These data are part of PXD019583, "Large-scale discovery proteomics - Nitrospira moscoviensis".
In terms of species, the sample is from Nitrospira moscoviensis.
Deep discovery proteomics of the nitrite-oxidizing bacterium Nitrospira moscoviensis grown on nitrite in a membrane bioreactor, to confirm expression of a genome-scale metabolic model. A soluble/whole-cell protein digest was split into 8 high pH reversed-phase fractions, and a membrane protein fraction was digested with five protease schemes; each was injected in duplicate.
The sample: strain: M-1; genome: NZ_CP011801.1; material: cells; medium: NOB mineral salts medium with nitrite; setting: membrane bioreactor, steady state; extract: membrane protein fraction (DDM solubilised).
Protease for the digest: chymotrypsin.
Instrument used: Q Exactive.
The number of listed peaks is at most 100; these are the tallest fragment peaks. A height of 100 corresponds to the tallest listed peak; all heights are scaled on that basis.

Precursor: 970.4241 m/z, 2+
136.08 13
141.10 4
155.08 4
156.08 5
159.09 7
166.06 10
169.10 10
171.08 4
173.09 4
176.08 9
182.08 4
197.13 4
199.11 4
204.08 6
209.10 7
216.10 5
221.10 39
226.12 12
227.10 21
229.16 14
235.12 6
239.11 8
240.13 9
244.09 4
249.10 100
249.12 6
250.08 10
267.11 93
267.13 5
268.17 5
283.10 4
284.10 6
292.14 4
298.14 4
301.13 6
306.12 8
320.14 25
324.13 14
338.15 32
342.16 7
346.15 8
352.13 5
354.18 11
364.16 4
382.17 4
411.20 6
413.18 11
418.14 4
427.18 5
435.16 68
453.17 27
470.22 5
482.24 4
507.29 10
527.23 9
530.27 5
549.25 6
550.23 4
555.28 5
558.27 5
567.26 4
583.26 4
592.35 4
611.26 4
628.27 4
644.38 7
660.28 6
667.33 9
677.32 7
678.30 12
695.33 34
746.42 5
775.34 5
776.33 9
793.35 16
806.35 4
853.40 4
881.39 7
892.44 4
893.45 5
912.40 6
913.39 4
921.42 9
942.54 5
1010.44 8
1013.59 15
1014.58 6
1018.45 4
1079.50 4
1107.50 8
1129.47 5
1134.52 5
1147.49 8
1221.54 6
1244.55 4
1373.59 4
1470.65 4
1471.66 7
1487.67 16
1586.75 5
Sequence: EHADPQQGFHPEWNTF
ID confidence: 0.99
Not ruled out: none
Elemental formula: C88H114N24O27
Matched intensity: 65%
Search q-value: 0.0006
From protein: 1,4-alpha-glucan branching enzyme GlgB (glgB, A0A0K2GH17)
Organism: Nitrospira moscoviensis
Order not fixed by the main ion series: E1-H2, G8-F9, W13-N14, T15-F16
What each peak is: 159.09 (imm(W)), 199.11 (int PE-CO), 209.10 (int HA), 216.10 (int NT), 226.12 (int PQ), 227.10 (int PE), 235.12 (int HP), 239.11 (a2+), 249.10 (b2-H2O+), 249.12 (y2-H2O+), 267.11 (b2+), 267.13 (y2+), 301.13 (int WN), 320.14 (b3-H2O+), 324.13 (int HAD), 338.15 (b3+), 342.16 (int GFH), 354.18 (int PQQ), 411.20 (int PQQG), 413.18 (int PEW), 435.16 (b4-H2O+), 453.17 (b4+), 470.22 (int QGFH), 527.23 (int PEWN), 549.25 (y4-H2O+), 550.23 (b5+), 558.27 (int PQQGF), 567.26 (y4+), 628.27 (int PEWNT), 660.28 (b6-H2O+), 678.30 (y5-H2O+), 695.33 (int PQQGFH), 775.34 (y6-H2O+), 776.33 (y6-NH3+), 793.35 (y6+), 806.35 (b7+), 912.40 (y7-H2O+), 913.39 (y7-NH3+), 1010.44 (b9+), 1129.47 (b10-H2O+), 1134.52 (y9+), 1147.49 (b10+), 1244.55 (b11+), 1373.59 (b12+), 1470.65 (y12-NH3+), 1471.66 (y12-NH3+ isotope), 1487.67 (y12+)